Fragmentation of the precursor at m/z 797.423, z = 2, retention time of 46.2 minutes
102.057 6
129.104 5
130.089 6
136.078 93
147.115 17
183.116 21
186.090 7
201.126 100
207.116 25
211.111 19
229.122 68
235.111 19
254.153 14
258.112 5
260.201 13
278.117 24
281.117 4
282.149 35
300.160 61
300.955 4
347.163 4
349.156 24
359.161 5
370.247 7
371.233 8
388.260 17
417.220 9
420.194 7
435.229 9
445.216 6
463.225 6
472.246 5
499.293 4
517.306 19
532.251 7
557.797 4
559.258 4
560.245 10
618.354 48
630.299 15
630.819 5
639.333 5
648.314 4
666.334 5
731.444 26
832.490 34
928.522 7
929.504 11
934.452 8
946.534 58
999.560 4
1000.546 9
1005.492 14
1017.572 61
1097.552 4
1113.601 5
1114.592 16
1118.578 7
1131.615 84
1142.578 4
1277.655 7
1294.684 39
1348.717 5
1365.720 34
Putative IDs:
- EVAYNANTLTEQLK | firm
Formula: C69H112N18O25 | Explained intensity: 91% | Bond coverage: 12 of 13 | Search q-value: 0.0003 | Stretches of unproven order: E1-V2
Interpreted peaks: 201.126 [a2], 136.078 [immonium Y], 1131.615 [y10], 229.122 [b2], 1017.572 [y9], 300.160 [b3], 946.534 [y8], 618.354 [y5], 1294.684 [y11], 282.149 [b3-H2O], 832.490 [y7], 1365.720 [y12], 731.444 [y6], 207.116 [int(AY-CO)], 349.156 [int(AYN)], 278.117 [int(YN)], 211.111 [b2-H2O], 235.111 [int(AY)], 517.306 [y4], 147.115 [y1], 388.260 [y3], 1114.592 [y10-NH3], 630.299 [b6-H2O], 260.201 [y2], 929.504 [y8-NH3], 560.245 [b5-NH3], 1000.546 [y9-NH3], 435.229 [a4], 371.233 [y3-NH3], 186.090 [int(NA)], 1277.655 [y11-NH3], 370.247 [y3-H2O], 420.194 [int(AYNA)], 928.522 [y8-H2O], 445.216 [b4-H2O], 102.057 [a1], 130.089 [y1-NH3], 463.225 [b4], 359.161 [int(TEQ)], 1113.601 [y10-H2O], 129.104 [y1-H2O], 258.112 [int(EQ)], 639.333 [y11-NH3^2], 472.246 [int(LTEQ)], 999.560 [y9-H2O], 648.314 [b6], 557.797 [y10-NH3^2], 499.293 [y4-H2O], 559.258 [b5-H2O]
Apparently also in the isolation window: SSTAELANETC[+57.0215]AAIR (2+, m/z 797.39): 347.163 [b4], 934.452 [y8], 1005.492 [y9], 1118.578 [y10]

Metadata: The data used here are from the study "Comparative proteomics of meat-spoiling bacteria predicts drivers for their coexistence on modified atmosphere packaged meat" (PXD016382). Sample conditions: material: bacterial cells; medium: meat simulation medium; time: exponential growth phase. Proteins were subjected to digestion with trypsin. Acquired on Q Exactive HF-X with HCD.